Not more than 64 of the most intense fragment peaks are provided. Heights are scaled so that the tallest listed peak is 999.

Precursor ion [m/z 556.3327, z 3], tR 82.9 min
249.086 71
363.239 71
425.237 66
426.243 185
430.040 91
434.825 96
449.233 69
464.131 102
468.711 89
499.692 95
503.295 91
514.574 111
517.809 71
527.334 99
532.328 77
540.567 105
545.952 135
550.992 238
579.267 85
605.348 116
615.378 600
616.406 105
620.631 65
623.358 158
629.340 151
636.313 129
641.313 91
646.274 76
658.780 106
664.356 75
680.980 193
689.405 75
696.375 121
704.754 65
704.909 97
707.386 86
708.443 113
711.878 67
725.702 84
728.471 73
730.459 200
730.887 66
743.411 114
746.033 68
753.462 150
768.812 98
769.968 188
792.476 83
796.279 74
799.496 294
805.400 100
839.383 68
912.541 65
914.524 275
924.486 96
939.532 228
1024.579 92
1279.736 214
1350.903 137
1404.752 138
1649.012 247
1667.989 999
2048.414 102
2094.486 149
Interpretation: KLRQNLDALLNQLK
Assignment confidence: 0.90
Precursor mass error: -7.6 ppm | Protein match: Cytoplasmic dynein 1 heavy chain 1 (DYNC1H1, Q14204) | Species: Homo sapiens
Interpreted peaks:
249.086 71 n/a
363.239 71 n/a
425.237 66 n/a
426.243 185 b7-NH3 2+
430.040 91 n/a
434.825 96 n/a
449.233 69 n/a
464.131 102 n/a
468.711 89 n/a
499.692 95 n/a
503.295 91 n/a
514.574 111 n/a
517.809 71 b9-H2O 2+
527.334 99 n/a
532.328 77 n/a
540.567 105 n/a
545.952 135 n/a
550.992 238 n/a
579.267 85 n/a
605.348 116 n/a
615.378 600 y5
616.406 105 n/a
620.631 65 n/a
623.358 158 b5-NH3
629.340 151 n/a
636.313 129 n/a
641.313 91 n/a
646.274 76 n/a
658.780 106 n/a
664.356 75 n/a
680.980 193 n/a
689.405 75 n/a
696.375 121 n/a
704.754 65 n/a
704.909 97 n/a
707.386 86 n/a
708.443 113 n/a
711.878 67 n/a
725.702 84 n/a
728.471 73 y6
730.459 200 n/a
730.887 66 n/a
743.411 114 n/a
746.033 68 n/a
753.462 150 b6
768.812 98 n/a
769.968 188 n/a
792.476 83 n/a
796.279 74 n/a
799.496 294 y7
805.400 100 n/a
839.383 68 n/a
912.541 65 n/a
914.524 275 y8
924.486 96 n/a
939.532 228 b8
1024.579 92 n/a
1279.736 214 b11
1350.903 137 n/a
1404.752 138 n/a
1649.012 247 n/a
1667.989 999 n/a
2048.414 102 n/a
2094.486 149 n/a

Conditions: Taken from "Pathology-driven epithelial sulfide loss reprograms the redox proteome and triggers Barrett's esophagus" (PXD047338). The sample derives from Homo sapiens. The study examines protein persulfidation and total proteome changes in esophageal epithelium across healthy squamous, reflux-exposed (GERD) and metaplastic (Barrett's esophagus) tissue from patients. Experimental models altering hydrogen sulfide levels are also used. Recorded for this sample: material: esophageal biopsy. Digestion was done with trypsin. What were the spectra measured on? timsTOF Pro 2.